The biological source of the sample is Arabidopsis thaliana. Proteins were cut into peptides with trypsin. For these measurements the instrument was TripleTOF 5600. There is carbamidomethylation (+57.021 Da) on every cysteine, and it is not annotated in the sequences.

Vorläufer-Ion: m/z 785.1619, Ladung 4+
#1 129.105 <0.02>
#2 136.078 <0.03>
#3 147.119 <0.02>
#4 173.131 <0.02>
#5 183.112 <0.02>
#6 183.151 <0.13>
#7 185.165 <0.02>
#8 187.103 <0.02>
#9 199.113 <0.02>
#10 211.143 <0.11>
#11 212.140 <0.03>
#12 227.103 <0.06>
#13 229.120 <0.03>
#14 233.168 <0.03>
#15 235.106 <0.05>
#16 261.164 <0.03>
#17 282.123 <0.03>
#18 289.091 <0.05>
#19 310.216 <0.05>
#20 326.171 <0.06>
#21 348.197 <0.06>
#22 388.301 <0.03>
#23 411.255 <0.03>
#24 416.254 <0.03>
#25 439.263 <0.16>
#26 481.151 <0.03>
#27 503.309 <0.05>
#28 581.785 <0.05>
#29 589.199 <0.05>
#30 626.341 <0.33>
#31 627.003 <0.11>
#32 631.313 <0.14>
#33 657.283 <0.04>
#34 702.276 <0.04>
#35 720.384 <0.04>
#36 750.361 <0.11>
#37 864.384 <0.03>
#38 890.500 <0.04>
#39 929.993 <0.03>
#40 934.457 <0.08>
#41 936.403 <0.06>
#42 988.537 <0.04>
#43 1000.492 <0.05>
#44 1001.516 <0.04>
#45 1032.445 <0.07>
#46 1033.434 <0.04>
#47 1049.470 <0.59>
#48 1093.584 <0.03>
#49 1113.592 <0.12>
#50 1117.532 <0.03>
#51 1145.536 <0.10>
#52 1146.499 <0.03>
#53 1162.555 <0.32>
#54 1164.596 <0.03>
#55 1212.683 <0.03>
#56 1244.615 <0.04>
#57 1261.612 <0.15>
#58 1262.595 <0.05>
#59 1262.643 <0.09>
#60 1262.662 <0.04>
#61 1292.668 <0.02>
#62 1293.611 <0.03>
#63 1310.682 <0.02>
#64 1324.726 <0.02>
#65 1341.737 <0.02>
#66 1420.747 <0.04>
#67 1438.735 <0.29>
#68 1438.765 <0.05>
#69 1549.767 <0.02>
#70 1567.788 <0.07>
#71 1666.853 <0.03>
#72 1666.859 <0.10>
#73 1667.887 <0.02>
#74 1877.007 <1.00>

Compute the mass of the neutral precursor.
Take the m/z, subtract 1.00728, multiply what remains by 4, and you get 3136.618 Da.

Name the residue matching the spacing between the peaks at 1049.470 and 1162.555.
Gap of 113.085 observed, consistent with residue mass 113.084 for leucine or isoleucine (L/I).

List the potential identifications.
YAIICQENGLVPIVEPEVLTDGSHDIKK - almost certain

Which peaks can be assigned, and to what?
y1-H2O	129.11
imm Y	136.08
PI-CO internal	183.15
PI internal	211.14
EP internal	227.10
VE internal	229.12
b2	235.11
GSH internal	282.12
CQ internal	289.09
LVP internal	310.22
VEP internal	326.17
b3	348.20
y3	388.30
y4	503.31
y17+++	626.34
y16++	890.50
y17-H2O++	929.99
y18++	988.54
y9	1000.49
b9-NH3	1032.45
b9-NH3 M+1	1033.43
b9	1049.47
y10	1113.59
b10-NH3	1145.54
b10	1162.56
y11	1212.68
b11-NH3	1244.62
b11	1261.61
b11 M+1	1262.60
y12-NH3	1324.73
y12	1341.74
y13-H2O	1420.75
y13	1438.77
y14-H2O	1549.77
y14	1567.79
y15	1666.86
y15 M+1	1667.89
y17	1877.01

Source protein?
Fructose-bisphosphate aldolase 5, cytosolic (FBA5, O65581), residues 169 to 196.

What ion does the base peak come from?
Peak at m/z 1877.007, assigned y17: the last 17 residues (PIVEPEVLTDGSHDIKK), charge 1+.

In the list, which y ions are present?
y3, y4, y9, y10, y11, y12, y13, y14, y15, y16, y17 and y18.